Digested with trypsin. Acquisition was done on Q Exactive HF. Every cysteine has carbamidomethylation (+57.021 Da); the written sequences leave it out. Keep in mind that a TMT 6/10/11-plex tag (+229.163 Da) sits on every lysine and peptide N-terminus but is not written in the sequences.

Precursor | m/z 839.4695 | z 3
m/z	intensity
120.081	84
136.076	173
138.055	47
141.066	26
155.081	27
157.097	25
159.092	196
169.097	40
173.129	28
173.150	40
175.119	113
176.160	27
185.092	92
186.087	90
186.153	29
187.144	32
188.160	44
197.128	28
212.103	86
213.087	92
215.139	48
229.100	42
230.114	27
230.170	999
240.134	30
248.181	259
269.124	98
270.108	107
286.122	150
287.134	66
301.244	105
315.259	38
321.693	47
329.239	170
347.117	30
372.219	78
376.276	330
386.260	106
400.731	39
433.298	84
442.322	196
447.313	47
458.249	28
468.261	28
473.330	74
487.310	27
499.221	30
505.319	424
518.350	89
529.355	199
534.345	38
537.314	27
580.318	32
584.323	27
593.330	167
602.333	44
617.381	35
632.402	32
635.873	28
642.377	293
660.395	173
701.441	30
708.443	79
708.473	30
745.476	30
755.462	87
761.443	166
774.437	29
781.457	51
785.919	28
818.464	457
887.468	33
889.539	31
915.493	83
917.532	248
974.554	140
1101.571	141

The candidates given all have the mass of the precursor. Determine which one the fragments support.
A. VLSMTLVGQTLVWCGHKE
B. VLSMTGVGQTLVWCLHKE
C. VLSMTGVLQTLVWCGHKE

B

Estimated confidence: fairly confident
Fragment annotation: 230.17 tag ion; 818.46 b6; 505.32 y2; 642.38 y3; 917.53 b7; 529.36 b3; 159.09 immonium W; 442.32 b2; 660.40 b4; 329.24 b1; 761.44 b5; 1101.57 y6; 974.55 b8; 301.24 a1; 269.12 internal GQT-H2O; 186.09 internal GQ; 755.46 y4; 212.10 internal QT-H2O; 915.49 y5; 287.13 internal GQT; 215.14 internal TL; 321.69 y3(2+); 187.14 internal TL-CO; 632.40 a4; 889.54 a7; 347.12 internal WC; 458.25 y5(2+); 197.13 internal TL-H2O; 487.31 y2-H2O; 230.11 internal QT; 157.10 internal GV